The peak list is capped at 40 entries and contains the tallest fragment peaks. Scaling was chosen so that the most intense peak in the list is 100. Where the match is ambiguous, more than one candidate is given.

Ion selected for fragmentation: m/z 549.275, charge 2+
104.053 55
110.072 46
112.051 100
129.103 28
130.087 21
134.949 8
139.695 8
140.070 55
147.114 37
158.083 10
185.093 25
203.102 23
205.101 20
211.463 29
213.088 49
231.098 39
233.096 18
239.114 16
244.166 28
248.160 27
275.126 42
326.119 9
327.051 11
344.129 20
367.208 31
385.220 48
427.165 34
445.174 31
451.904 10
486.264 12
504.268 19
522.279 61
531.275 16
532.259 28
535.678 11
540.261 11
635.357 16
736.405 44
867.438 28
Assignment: ETMTIHHTK
Confidence: confident, 99%
Not ruled out: n/a
Elemental formula: C46H76N14O15S
Bond coverage: 7 of 8
Protein: Superoxide dismutase [Mn] (sodA, P54375)
Residues: 22-30
Residues the ladder does not order: E1-T2
Identified fragments:
imm. M	104.053
imm. H	110.072
y1-18	129.103
y1-17	130.087
y1	147.114
a2	203.102
int TM-28	205.101
b2-18	213.088
b2	231.098
int TM	233.096
int HT	239.114
y2	248.160
int HH	275.126
b3-18	344.129
y3-18	367.208
y3	385.220
b4-18	445.174
y4-18	504.268
y4	522.279
prec-18^2	540.261
y5	635.357
y6	736.405
y7	867.438

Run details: The sample under study is from Bacillus subtilis subsp. subtilis str. 168. Sample conditions: strain: 168. Proteins were proteolysed with trypsin. Tandem mass spectra were obtained on Q Exactive.